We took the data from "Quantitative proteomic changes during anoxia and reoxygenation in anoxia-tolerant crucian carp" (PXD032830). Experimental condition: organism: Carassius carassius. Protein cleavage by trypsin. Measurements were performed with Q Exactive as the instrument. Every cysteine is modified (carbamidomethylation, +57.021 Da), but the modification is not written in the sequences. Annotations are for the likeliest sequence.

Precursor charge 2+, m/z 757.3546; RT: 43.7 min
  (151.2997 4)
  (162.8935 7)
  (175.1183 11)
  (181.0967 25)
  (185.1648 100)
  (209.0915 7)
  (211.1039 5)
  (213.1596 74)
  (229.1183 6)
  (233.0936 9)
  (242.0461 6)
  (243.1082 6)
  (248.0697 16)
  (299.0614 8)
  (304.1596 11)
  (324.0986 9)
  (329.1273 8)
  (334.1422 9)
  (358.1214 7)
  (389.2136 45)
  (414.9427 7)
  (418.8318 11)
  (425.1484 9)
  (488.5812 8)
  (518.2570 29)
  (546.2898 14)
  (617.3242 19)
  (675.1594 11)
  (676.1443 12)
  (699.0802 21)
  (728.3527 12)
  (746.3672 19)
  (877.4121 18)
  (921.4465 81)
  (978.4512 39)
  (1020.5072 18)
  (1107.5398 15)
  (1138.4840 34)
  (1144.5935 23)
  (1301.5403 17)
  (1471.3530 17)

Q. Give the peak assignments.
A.
389.21	y4
518.26	y5
617.32	y6
746.37	y7
877.41	y8
978.45	y9
1138.48	y10
1301.54	y11
213.16	b2
728.35	y7-H2O
185.16	a2
229.12	int(EV)
233.09	int(TM)
243.11	int(GGQ)
324.10	int(YC)
425.15	int(YCT)

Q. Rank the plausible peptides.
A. IVYCTMEVEGGQK (firm, 99%)

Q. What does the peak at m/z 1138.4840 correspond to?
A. m/z 1138.4840: y10, the last 10 residues (CTMEVEGGQK), charge 1+.

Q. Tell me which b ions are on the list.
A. b2.

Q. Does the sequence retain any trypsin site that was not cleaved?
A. None present.

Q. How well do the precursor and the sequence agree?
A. The calculated value is m/z 757.3549, and the resulting error is -0.4 ppm.